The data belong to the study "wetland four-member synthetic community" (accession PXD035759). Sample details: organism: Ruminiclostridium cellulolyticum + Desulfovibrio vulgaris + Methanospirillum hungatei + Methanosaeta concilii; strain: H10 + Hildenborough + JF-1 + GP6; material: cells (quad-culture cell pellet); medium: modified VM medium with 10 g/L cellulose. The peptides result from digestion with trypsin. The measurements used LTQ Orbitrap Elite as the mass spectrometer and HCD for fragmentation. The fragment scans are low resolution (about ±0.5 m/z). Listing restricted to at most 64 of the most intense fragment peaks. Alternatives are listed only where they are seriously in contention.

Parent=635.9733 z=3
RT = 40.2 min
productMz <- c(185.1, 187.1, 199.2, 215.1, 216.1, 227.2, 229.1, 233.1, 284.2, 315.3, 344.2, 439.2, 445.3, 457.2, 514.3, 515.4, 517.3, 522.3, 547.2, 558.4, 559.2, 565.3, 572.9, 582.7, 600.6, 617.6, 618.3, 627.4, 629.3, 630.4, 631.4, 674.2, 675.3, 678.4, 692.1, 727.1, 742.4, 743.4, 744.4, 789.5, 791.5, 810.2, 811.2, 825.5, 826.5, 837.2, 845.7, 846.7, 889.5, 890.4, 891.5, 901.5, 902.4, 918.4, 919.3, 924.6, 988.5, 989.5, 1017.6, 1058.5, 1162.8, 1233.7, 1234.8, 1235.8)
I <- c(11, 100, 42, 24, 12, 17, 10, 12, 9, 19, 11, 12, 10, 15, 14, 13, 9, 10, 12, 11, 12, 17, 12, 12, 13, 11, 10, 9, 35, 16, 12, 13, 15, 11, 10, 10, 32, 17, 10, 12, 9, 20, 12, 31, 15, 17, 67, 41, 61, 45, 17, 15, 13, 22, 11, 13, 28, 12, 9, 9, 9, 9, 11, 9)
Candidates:
1. IIGYNNNEVFIDM[Oxidation]GYK (very strong)
Chemical formula: C86H128N20O27S | Calculated monoisotopic mass: 1904.8979 Da | Precursor error: +0.1 ppm | Share of listed intensity explained: 34% | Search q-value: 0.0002 | Protein match: 4-hydroxy-3-methylbut-2-enyl diphosphate reductase (ispH, B8I2T6)
Peak annotations:
199.2: a2
227.2: b2
284.2: b3
315.3: y5^2+
445.3: y7^2+
514.3: y4
559.2: y9^2+
629.3: y5
630.4: y5 isotope
675.3: b6
742.4: y6
743.4: y6 isotope
789.5: b7
889.5: y7
918.4: b8
919.3: b8 isotope
988.5: y8
989.5: y8 isotope
1017.6: b9